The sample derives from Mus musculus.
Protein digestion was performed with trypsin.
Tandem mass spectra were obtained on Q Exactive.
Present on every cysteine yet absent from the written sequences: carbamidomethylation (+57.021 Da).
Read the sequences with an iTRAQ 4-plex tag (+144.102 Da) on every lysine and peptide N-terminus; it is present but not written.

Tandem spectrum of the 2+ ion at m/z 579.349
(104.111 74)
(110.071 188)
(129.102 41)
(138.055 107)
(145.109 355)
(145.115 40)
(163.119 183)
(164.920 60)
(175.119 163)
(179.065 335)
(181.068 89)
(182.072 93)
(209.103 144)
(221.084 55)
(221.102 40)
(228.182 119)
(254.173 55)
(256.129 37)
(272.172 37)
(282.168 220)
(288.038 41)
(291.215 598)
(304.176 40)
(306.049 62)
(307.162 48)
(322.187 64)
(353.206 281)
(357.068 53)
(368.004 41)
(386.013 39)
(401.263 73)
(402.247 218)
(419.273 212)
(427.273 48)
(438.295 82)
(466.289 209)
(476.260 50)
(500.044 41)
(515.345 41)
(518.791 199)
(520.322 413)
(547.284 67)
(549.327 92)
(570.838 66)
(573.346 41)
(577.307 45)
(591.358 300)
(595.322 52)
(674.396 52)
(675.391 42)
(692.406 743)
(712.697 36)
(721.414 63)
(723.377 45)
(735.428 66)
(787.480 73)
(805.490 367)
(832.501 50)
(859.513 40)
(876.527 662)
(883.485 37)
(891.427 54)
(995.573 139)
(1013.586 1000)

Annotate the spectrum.
y_5 at 692.406 | y_7 at 876.527 | y_1 at 291.215 | y_3 at 520.322 | y_6 at 805.490 | tag ion at 145.109 | y_4 at 591.358 | b_2 at 353.206 | b_1 at 282.168 | y_2-17 at 402.247 | y_2 at 419.273 | b_3 at 466.289 | H immonium at 110.071 | b_4-18 at 549.327 | a_3 at 438.295 | y_6-18 at 787.480 | y_2-18 at 401.263 | parent-17^2+ at 570.838 | b_6-18 at 721.414 | a_1 at 254.173 | y_5-18 at 674.396 | y_4-18 at 573.346

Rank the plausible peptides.
HAITATQK - confident